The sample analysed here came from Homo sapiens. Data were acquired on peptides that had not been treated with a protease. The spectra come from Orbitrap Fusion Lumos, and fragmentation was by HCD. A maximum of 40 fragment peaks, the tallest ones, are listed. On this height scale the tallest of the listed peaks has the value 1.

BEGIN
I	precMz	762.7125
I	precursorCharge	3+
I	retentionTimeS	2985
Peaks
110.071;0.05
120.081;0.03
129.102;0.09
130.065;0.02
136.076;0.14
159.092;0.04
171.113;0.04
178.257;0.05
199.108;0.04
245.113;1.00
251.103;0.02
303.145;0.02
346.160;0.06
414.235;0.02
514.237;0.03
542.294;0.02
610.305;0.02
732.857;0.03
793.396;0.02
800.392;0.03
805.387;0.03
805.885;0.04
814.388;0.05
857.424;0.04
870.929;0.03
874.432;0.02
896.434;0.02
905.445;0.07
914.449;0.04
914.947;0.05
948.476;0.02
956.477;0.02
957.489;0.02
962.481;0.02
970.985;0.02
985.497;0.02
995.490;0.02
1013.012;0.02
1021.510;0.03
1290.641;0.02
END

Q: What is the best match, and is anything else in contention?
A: TPSKQSNNKYAASSYLSLTPE (99%)

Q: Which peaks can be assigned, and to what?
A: 136.076 [immonium Y] | 171.113 [a2] | 199.108 [b2] | 245.113 [y2] | 251.103 [internal-SY] | 346.160 [y3] | 414.235 [b4] | 542.294 [b5] | 610.305 [b11++] | 732.857 [b14++] | 805.387 [b15-H2O++] | 805.885 [b15-H2O++ isotope] | 814.388 [b15++] | 870.929 [b16++] | 905.445 [b17-H2O++] | 914.449 [b17++] | 914.947 [b17++ isotope] | 962.481 [b18-NH3++] | 970.985 [b18++] | 985.497 [b9] | 1021.510 [b19++] | 1290.641 [b12]

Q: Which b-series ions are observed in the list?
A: b2, b4, b5, b9, b11, b12, b14, b15, b16, b17, b18 and b19.

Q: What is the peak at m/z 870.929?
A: m/z 870.929 is due to b16++, that is, the first 16 residues (TPSKQSNNKYAASSYL), charge 2+.